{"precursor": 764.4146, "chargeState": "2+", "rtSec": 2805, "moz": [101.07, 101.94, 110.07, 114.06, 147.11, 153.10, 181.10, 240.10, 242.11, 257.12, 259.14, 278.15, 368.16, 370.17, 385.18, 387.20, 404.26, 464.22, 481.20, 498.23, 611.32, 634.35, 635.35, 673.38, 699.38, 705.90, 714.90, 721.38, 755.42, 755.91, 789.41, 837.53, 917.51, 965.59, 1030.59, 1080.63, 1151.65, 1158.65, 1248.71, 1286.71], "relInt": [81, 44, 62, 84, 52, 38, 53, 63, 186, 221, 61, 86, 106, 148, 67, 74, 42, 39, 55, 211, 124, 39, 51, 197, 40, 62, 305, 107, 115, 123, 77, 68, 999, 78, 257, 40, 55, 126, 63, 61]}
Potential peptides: {"(ac)-AQQQLPVSTETRK": "very high, 99%"}
Chemical formula: C64H110N20O23 | Monoisotopic mass: 1526.8053 Da | Precursor error: +6.1 ppm | Matched intensity: 64% | Bond coverage: 9 of 12 | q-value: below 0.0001 | Precursor neutral mass: 1526.815 Da | Order not fixed by the main ion series: P6-V7, T9-E10, T11-R12
Peak labels:
917.51: y8
1030.59: y9
257.12: QQ internal
498.23: b4
242.11: b2
370.17: b3
1158.65: y10
611.32: b5
721.38: y6
114.06: b1
101.07: imm Q
387.20: ETR internal
385.18: QQQ internal
1286.71: y11
481.20: b4-NH3
147.11: y1
635.35: y11-NH3++
404.26: y3
699.38: y12-NH3++
634.35: y5

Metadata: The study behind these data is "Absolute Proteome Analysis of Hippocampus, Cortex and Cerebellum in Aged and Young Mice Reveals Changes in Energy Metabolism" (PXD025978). The analysed material came from Mus musculus. The sample: strain: C57BL/10J; extract: SDS lysate, MED FASP LysC and trypsin digest. The protein sample was treated with trypsin for digestion. Tandem mass spectra were obtained on Q Exactive HF by means of HCD fragmentation.